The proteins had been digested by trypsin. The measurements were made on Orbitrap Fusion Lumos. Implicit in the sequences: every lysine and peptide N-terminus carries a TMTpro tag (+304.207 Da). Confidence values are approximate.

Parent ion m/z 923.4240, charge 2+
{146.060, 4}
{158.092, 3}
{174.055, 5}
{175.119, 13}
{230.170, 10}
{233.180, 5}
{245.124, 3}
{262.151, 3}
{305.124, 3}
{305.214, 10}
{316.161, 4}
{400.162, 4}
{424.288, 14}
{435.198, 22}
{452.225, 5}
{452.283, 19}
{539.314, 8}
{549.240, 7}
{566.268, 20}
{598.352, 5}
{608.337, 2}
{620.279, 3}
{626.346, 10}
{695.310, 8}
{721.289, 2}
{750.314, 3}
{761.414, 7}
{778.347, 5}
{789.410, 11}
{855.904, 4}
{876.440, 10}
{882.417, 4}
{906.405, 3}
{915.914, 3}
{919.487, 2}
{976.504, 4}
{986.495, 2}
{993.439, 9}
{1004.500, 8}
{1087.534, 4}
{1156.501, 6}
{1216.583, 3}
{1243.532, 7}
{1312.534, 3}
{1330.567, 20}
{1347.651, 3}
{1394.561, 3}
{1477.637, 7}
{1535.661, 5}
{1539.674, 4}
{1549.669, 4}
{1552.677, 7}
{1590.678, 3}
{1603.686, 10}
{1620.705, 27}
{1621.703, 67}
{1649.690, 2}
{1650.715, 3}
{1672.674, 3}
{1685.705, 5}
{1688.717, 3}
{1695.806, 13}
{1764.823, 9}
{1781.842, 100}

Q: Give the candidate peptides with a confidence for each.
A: FSSYSQM[Oxidation]ENW[Trp->Kynurenin]SR - fairly confident

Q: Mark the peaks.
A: y3-NH3 at 435.20 | y11-CH4SO at 1330.57 | y4 at 566.27 | b1 at 452.28 | a1 at 424.29 | y1 at 175.12 | b4 at 789.41 | whole tag at 305.21 | b5 at 876.44 | b3 at 626.35 | y8-CH4SO at 993.44 | y5 at 695.31 | b2 at 539.31 | b6 at 1004.50 | a4 at 761.41 | y10-CH4SO at 1243.53 | y4-NH3 at 549.24 | y9-CH4SO at 1156.50 | a3 at 598.35 | y6-CH4SO at 778.35 | y3 at 452.23 | a6 at 976.50 | b7-CH4SO at 1087.53 | y2 at 262.15 | y11 at 1394.56 | y7-CH4SO at 906.41 | y2-NH3 at 245.12 | y1-NH3 at 158.09 | b8-CH4SO at 1216.58 | b3-H2O at 608.34 | b6-H2O at 986.50

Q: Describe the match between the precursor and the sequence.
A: The expected m/z is 923.4235, making the error +0.6 ppm.

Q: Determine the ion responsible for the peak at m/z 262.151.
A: m/z 262.151, ion y2, the last 2 residues (SR), charge 1+.

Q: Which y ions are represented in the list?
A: y1, y2, y3, y4, y5 and y11.

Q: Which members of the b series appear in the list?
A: b1, b2, b3, b4, b5 and b6.